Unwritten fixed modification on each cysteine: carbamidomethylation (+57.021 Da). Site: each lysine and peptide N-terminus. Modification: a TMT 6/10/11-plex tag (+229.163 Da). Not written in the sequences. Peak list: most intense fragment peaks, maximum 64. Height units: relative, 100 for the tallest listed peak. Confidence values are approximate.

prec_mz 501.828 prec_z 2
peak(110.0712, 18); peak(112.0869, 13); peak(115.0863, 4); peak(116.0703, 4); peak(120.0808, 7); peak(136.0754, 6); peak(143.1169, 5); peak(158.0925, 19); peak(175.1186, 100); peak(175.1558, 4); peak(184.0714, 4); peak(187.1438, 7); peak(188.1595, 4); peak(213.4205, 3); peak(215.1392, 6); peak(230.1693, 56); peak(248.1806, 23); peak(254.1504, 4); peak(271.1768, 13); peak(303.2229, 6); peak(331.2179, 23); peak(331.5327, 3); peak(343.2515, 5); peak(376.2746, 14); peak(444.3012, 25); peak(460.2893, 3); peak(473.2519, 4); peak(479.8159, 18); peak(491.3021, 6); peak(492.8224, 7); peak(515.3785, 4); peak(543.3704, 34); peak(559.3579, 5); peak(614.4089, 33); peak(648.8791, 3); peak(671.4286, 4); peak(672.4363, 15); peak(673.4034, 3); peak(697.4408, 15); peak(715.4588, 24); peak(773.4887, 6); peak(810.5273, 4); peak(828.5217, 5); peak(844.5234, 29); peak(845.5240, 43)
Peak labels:
ion	m/z
y1	175.1186
tag ion	230.1693
b3	543.3704
b4	614.4089
b2	444.3012
b5	715.4588
b1	331.2179
y1-NH3	158.0925
y6	672.4363
b5-H2O	697.4408
y2-NH3	271.1768
immonium R-NH3	112.0869
precursor-H2O++	492.8224
int TL-CO	187.1438
a1	303.2229
int TL	215.1392
y5	559.3579
a3	515.3785
b6-H2O	810.5273
y4	460.2893
Top hit: TLVATLR
Conf.: 99%
Mods: only the fixed ones
Chemical formula: C42[13C]4H84N11[15N]O12
Theoretical neutral mass: 1001.6436 Da
Bonds covered: 6 of 6
Species: Qipengyuania flava
Precursor neutral mass: 1001.641 Da
Order not shown by the fragments: none

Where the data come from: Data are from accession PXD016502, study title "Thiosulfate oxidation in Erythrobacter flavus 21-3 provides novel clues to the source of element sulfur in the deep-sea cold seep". The sample was sourced from Qipengyuania flava. Cells lysed in 8 M urea with sonication, reduced, alkylated and digested with trypsin; TMT labelled; high-pH reversed-phase fractionation into 18 fractions; nanoLC-MS/MS on a Q Exactive Plus with an EASY-nLC 1000. Sample details: strain: 21-3; genome: CP032228; material: cells; genotype: wild type; medium: 2216E marine broth in artificial seawater. Digest: trypsin. The spectra come from Q Exactive Plus, and fragmentation was by HCD.